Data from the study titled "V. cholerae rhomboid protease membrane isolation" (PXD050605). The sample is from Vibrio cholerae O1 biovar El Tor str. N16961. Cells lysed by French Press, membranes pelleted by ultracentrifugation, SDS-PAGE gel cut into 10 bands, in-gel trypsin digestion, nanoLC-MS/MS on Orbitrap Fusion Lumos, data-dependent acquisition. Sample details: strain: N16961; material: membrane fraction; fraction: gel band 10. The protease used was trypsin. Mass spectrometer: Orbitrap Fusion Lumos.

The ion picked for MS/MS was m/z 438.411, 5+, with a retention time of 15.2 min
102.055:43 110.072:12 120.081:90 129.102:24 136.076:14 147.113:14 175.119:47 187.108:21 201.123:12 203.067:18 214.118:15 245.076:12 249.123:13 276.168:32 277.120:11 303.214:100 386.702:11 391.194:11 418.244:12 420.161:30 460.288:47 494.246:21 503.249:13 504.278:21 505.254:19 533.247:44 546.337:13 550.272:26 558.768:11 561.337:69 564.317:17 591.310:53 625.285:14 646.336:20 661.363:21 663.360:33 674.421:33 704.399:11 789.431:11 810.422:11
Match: QGHNILFEDEESQDKDKR (0.99)
Formula: C91H142N28O35; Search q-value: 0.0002; Protein: FixS-related protein (VC_1436, Q9KS25); Location: 37-54; Observed mass: 2187.019 Da; Residues whose order the peaks leave open: Q1-I5, D9-E10, E11-S12
Annotation:
175.12 → y(1)
303.21 → y(2)
418.24 → y(3)
546.34 → y(4)
661.36 → y(5)
789.43 → y(6)
503.25 → y(8)^2+
625.29 → y(10)^2+
550.27 → b(5)
663.36 → b(6)
810.42 → b(7)
386.70 → y(6)-NH3^2+
494.25 → y(8)-H2O^2+
558.77 → y(9)-H2O^2+
420.16 → b(4)-NH3
533.25 → b(5)-NH3
646.34 → b(6)-NH3
245.08 → int ED
249.12 → int FE-CO
277.12 → int FE
102.06 → imm E
110.07 → imm H
120.08 → imm F